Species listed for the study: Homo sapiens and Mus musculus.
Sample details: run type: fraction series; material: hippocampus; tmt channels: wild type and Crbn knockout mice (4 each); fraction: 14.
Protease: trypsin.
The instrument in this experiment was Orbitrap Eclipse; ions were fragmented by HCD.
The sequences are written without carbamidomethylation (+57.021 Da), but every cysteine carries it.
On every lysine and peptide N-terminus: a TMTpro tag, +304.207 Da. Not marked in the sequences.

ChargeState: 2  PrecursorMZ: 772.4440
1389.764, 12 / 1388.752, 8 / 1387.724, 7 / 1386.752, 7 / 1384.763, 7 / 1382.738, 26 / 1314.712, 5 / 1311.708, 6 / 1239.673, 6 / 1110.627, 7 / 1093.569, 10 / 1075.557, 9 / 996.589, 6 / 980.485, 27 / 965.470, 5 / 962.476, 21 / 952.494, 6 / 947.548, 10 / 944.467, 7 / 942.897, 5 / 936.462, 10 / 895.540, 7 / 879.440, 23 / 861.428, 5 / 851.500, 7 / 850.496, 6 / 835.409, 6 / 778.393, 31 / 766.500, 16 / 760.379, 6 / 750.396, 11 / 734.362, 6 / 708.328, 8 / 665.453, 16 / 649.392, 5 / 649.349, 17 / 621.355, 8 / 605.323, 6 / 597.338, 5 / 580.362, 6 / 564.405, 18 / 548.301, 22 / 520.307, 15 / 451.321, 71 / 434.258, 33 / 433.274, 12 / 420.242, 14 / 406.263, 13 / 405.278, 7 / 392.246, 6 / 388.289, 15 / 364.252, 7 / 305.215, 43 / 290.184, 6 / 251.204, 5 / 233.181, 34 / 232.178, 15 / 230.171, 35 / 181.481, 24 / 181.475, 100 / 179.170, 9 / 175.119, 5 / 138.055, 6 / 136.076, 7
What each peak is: 305.215 cleaved tag, 406.263 a1, 434.258 b1, 451.321 y1, 520.307 a2, 548.301 b2, 564.405 y2, 621.355 a3, 649.349 b3, 665.453 y3, 750.396 a4, 760.379 b4-H2O, 766.500 y4, 778.393 b4, 861.428 b5-H2O, 879.440 b5, 895.540 y5, 952.494 a6, 962.476 b6-H2O, 980.485 b6, 996.589 y6, 1075.557 b7-H2O, 1093.569 b7, 1110.627 y7
Matches:
- ENTQ(deam)TTIK (confidence 0.99)
Modifications: deamidation on Q4; Molecular formula: C54[13C]14H116N12[15N]4O23; Calculated monoisotopic mass: 1542.8750 Da; Precursor error: -1.0 ppm; Explained intensity: 48%; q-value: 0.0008; Neutral mass: 1542.873 Da; Order not shown by the fragments: none